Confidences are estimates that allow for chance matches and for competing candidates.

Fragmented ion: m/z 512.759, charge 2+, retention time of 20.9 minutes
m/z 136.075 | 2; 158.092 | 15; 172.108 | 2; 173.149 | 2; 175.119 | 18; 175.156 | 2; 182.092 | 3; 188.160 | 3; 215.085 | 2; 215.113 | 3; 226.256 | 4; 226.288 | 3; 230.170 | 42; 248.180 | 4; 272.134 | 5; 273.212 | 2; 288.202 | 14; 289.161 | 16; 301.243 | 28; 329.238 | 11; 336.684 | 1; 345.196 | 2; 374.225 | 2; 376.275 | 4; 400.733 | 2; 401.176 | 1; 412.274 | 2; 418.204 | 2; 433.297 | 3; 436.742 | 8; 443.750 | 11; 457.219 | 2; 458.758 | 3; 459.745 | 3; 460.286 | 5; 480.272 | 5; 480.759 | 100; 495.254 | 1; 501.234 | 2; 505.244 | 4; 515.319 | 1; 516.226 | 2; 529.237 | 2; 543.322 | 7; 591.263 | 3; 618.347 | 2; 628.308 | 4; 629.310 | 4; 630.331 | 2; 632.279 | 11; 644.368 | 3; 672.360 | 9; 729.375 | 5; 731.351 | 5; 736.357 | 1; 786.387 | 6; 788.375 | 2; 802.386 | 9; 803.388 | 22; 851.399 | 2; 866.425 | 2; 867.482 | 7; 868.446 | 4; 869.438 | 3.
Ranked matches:
1) [TMT6plex]-VMM[Oxidation]EGGR (80%)
2) [TMT6plex]-VM[Oxidation]MEGGR (20%)
The fragments leave the site open.
Fragment ions under the best match:
158.092 y1-17
175.119 y1
215.113 y2-17
230.170 tag ion
272.134 y3-17
289.161 y3
301.243 a1
329.238 b1
401.176 y4-17
418.204 y4
480.759 p-64^2
632.279 y6-64
672.360 b4-64
729.375 b5-64
736.357 b4

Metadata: The sample analysed here came from Homo sapiens. Sample details: strain: SaOS-2; material: osteosarcoma cells; tmt mix: MST4 overexpression and empty vector control, three replicates each. Proteolytic enzyme: trypsin. Instrument: Orbitrap Fusion; fragmentation: HCD.